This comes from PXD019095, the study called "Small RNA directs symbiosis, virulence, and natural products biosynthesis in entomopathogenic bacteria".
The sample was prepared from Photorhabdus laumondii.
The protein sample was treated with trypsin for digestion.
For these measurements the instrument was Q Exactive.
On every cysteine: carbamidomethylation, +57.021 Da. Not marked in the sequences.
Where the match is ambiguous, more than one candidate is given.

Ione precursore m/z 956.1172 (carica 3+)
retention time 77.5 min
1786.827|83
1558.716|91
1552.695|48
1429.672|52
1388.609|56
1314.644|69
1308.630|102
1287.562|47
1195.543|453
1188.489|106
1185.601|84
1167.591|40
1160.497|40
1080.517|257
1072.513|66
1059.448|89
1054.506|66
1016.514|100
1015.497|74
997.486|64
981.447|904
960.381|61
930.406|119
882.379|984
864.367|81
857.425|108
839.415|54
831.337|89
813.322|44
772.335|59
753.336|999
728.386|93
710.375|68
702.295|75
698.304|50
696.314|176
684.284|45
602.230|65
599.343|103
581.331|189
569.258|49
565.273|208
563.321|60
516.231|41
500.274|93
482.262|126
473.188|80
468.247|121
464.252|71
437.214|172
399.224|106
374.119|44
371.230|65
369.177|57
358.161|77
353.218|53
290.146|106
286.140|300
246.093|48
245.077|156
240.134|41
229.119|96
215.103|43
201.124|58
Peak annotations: 290.146 = y2 +DR, 437.214 = y3 +F, 565.273 = y4 +Q, 696.314 = y5 +M, 753.336 = y6 +G, 882.379 = y7 +E, 981.447 = y8 +V, 1080.517 = y9 +V, 1195.543 = y10 +D, 1308.630 = y11 +L, 1552.695 = y13 +DE, 286.140 = b3 +EGV, 399.224 = b4 +I, 500.274 = b5 +T, 599.343 = b6 +V, 728.386 = b7 +E, 857.425 = b8 +E, 1015.497 = b10 +GT, 1072.513 = b11 +G, 1185.601 = b12 +L, 1314.644 = b13 +E, 1429.672 = b14 +D, 1558.716 = b15 +E, 1786.827 = b17 +LD, 864.367 = y7-H2O, 482.262 = b5-H2O, 581.331 = b6-H2O, 710.375 = b7-H2O, 839.415 = b8-H2O, 997.486 = b10-H2O, 1054.506 = b11-H2O, 1167.591 = b12-H2O, 371.230 = a4, 201.124 = int(TV), 215.103 = int(DV), 229.119 = int(VE), 245.077 = int(ED), 358.161 = int(VEE), 374.119 = int(EDE), 473.188 = int(DELD)
Rank 1: EGVITVEEGTGLEDELDVVEGMQFDR
How sure: 0.99
Chemical formula: C121H192N30O48S | Calculated mass: 2865.3226 Da | Intensity explained: 82% | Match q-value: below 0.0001 | Species: Photorhabdus laumondii | Observed mass: 2865.330 Da | Stretches of unproven order: E1-V3, G9-T10, D25-R26